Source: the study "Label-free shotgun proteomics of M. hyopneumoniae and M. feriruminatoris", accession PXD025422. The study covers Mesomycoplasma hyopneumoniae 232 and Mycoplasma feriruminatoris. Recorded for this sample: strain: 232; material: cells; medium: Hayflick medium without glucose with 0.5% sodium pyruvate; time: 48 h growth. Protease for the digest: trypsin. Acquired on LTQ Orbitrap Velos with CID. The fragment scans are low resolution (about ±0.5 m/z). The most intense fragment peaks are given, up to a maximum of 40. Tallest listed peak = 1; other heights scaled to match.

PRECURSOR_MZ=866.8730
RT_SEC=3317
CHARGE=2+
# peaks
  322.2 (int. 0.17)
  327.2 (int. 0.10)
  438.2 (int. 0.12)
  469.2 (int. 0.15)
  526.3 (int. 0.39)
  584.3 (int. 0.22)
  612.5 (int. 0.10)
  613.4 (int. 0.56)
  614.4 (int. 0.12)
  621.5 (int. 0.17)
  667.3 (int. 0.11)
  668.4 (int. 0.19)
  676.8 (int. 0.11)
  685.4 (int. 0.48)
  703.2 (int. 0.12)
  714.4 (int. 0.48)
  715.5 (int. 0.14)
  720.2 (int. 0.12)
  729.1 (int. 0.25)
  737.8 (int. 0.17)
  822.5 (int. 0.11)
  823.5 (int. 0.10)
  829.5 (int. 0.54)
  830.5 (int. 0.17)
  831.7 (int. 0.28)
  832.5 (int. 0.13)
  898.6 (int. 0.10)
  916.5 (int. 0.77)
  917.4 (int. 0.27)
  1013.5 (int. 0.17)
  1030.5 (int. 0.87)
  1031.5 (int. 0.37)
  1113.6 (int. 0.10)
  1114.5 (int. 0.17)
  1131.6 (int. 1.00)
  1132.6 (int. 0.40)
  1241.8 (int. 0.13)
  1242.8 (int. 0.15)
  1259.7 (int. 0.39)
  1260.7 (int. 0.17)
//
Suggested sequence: EESQQTNSDTSGFFR, probability 0.99
Modifications: none | Molecular formula: C71H105N21O30 | Monoisotopic mass: 1731.7336 Da | Error: -1.3 ppm | Intensity explained: 81% | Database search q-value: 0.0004 | Order taken from the database: S3-Q4, F14-R15
Peak labels: 322.2 is y2, 469.2 is y3, 526.3 is y4, 613.4 is y5, 714.4 is y6, 829.5 is y7, 916.5 is y8, 1030.5 is y9, 1131.6 is y10, 1259.7 is y11, 737.8 is y13^2+, 703.2 is b6, 898.6 is y8-H2O, 1013.5 is y9-NH3, 1113.6 is y10-H2O, 1114.5 is y10-NH3, 621.5 is y11-H2O^2+, 584.3 is b5-H2O, 685.4 is b6-H2O or y12-H2O^2+, 614.4 is y5 13C, 715.5 is y6 13C, 830.5 is y7 13C, 917.4 is y8 13C, 1031.5 is y9 13C, 1132.6 is y10 13C, 1260.7 is y11 13C